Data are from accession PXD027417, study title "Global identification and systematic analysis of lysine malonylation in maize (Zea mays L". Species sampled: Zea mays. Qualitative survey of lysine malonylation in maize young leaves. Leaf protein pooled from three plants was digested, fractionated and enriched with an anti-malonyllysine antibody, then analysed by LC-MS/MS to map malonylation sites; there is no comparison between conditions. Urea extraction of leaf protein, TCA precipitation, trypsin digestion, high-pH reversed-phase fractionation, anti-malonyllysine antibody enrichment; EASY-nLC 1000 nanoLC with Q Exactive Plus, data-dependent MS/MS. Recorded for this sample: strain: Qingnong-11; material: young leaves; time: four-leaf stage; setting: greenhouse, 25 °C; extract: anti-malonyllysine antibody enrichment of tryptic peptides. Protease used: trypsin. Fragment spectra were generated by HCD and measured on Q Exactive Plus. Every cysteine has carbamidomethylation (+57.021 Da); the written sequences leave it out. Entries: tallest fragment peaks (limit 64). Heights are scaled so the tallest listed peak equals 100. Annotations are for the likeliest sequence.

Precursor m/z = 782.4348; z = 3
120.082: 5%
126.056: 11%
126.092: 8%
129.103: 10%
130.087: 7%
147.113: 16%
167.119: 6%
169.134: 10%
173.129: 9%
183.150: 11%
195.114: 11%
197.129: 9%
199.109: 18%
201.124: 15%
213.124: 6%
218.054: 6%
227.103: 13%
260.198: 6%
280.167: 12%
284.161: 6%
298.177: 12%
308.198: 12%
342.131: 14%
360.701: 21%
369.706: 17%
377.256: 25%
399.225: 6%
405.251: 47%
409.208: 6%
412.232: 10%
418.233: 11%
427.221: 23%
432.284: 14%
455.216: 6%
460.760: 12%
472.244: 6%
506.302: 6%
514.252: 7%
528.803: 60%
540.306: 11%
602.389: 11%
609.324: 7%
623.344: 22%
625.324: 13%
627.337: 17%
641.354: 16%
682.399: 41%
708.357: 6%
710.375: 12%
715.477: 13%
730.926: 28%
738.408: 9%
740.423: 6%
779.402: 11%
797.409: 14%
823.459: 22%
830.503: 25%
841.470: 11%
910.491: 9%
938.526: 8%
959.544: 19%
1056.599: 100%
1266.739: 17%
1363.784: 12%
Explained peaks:
y1: 147.11
y2: 260.20
y4: 432.28
b2: 201.12
b3: 298.18
b6: 627.34
b7: 740.42
b8: 841.47
b9: 938.53
y1-18: 129.10
y1-17: 130.09
b3-18: 280.17
b6-18: 609.32
b8-18: 823.46
a2: 173.13
Best hit: ISPVTEITPPPIPEDLK[+86.0004]TAIK - probable, 90%
Elemental formula: C107H177N23O35
Calculated mass: 2344.2777 Da
Bond coverage: 9 of 20
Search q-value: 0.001
Order taken from the database: I1-S2, V4-E6, P10-K17, T18-A19